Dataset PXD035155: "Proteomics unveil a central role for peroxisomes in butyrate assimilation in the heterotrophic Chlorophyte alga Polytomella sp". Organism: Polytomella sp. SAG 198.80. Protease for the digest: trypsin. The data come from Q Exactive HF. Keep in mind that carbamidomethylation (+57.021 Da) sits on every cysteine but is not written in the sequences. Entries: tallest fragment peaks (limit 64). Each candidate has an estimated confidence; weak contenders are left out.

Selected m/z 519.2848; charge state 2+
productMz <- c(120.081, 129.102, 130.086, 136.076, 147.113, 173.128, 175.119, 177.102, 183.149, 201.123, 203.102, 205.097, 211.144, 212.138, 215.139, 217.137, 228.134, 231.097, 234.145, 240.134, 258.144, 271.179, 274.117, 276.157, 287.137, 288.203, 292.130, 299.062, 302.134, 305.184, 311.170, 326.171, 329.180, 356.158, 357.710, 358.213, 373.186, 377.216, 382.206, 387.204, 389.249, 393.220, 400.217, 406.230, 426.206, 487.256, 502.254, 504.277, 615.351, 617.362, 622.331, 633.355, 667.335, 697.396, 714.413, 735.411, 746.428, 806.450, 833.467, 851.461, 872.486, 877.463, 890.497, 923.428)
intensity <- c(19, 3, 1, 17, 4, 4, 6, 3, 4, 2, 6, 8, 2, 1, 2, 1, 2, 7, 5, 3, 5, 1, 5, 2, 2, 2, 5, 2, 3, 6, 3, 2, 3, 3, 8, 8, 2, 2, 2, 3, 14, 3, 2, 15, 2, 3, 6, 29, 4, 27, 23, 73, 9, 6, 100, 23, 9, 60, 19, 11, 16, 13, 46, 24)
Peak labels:
y1	147.113
y2	234.145
y3	305.184
y4	406.230
y6	633.355
y8	833.467
y9	890.497
b2	205.097
b3	292.130
y1-H2O	129.102
y1-NH3	130.086
y6-H2O	615.351
y9-H2O	872.486
b3-H2O	274.117
b4-H2O	387.204
a2	177.102
internal-GSI-H2O	240.134
internal-GSI	258.144
internal-NTA	287.137
internal-LNT-H2O	311.170
internal-LNT	329.180
internal-LNTA	400.217
imm F	120.081
Interpretation: FGSILNTASK, secure
Molecular formula: C46H76N12O15 | Error: -0.3 ppm | Matched intensity: 36% | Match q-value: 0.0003 | Stretches of unproven order: L5-N6